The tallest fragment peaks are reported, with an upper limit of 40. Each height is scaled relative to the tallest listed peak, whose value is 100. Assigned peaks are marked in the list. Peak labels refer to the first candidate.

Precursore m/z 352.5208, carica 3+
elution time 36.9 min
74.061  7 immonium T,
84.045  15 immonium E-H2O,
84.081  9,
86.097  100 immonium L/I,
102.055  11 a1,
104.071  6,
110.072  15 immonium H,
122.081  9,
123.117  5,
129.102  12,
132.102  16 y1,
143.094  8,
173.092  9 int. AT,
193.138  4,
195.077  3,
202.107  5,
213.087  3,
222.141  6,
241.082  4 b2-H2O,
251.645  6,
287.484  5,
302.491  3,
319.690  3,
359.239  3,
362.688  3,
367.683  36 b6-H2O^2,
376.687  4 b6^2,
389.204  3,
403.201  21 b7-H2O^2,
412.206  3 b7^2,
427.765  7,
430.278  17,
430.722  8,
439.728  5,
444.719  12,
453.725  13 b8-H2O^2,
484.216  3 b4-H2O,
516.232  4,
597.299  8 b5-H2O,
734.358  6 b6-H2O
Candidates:
1. EESRIHATL - fairly high, 90%
Mods: none
Molecular formula: C44H74N14O16
Theoretical neutral mass: 1054.5407 Da
Explained intensity: 64%
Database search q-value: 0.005
Precursor neutral mass: 1054.541 Da
Order not shown by the fragments: E1-H6

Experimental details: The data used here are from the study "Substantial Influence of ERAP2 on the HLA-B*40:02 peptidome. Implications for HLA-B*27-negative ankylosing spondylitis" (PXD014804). The sample was sourced from Homo sapiens. Experimental condition: strain: HMy2.C1R transfected with HLA-B*40:02; material: B lymphoblastoid cells; extract: HLA class I-bound peptides (W6/32 immunoaffinity, acid elution). Proteolytic digestion was not part of the sample preparation. Fragment spectra were generated by HCD and measured on Q Exactive.